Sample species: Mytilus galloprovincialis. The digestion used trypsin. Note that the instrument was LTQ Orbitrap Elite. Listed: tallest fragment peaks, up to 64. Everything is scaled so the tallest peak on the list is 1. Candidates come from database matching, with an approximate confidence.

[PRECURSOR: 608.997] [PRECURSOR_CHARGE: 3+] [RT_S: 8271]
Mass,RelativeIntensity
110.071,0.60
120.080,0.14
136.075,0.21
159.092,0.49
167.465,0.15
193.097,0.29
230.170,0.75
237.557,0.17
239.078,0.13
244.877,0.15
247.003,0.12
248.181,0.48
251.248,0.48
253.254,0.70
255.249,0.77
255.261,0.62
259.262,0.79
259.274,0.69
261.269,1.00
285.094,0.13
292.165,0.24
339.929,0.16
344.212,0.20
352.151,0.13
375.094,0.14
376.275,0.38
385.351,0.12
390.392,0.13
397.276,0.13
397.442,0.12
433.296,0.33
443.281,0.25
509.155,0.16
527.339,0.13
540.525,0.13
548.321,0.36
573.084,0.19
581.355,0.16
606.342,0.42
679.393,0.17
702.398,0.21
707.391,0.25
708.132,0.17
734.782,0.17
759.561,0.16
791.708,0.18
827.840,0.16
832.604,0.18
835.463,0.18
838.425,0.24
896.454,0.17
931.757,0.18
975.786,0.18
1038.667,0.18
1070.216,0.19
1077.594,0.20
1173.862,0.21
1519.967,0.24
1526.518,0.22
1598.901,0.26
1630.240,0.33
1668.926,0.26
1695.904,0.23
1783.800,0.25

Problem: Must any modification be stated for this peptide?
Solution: Yes, this peptide carries a TMT 6/10/11-plex tag on the N-terminus and a TMT 6/10/11-plex tag on K12.

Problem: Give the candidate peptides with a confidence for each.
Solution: (tmt)-NVYTMWVGPDGK(tmt)
Confidence: very strong, 99%

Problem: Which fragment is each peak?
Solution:
imm Y: 136.075
imm W: 159.092
cleaved tag: 230.170
b1: 344.212
y1: 376.275
y2: 433.296
b2: 443.281
y3: 548.321
b3: 606.342
a4: 679.393
y5: 702.398
b4: 707.391
b5: 838.425